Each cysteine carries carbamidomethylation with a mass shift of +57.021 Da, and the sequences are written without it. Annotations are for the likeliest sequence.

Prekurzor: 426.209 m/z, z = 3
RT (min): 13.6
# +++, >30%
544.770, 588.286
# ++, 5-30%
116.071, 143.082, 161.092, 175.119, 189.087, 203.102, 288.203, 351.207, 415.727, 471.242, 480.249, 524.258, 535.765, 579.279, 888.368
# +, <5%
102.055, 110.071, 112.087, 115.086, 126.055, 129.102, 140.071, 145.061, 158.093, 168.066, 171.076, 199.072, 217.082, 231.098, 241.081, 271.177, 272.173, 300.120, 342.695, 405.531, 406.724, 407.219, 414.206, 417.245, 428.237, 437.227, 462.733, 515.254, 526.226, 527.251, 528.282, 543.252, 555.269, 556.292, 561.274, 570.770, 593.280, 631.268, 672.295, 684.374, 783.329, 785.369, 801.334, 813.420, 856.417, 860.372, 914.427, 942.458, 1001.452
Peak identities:
- y1 +R, 175.119
- y2 +I, 288.203
- y3 +E, 417.245
- y5 2+ +RQ, 351.207
- y6 2+ +E, 415.727
- y7 2+ +E, 480.249
- y8 2+ +E, 544.770
- y9 2+ +S, 588.286
- b2 +TS, 189.087
- b7, 860.372
- y1-NH3, 158.093
- y2-NH3, 271.177
- y4-NH3, 528.282
- y5-NH3, 684.374
- y5-NH3 2+, 342.695
- y6-NH3, 813.420
- y6-H2O 2+, 406.724
- y6-NH3 2+, 407.219
- y7-NH3, 942.458
- y7-H2O 2+, 471.242
- y8-H2O 2+, 535.765
- y9-H2O 2+, 579.279
- b2-H2O, 171.076
- b3-H2O, 300.120
- a2, 161.092
- int(SE-H2O), 199.072
- int(SE), 217.082
- int(EERQ), 543.252
- immonium E, 102.055
- immonium R-NH3, 112.087
Rank 1: TSEEERQEIR [very strong]
Monoisotopic mass: 1275.6055 Da
Bond coverage: 8 of 9
Precursor neutral mass: 1275.605 Da
Residues whose order the peaks leave open: R6-Q7

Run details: Sample details: run type: standard. These are HCD spectra. Source: synthetic peptides.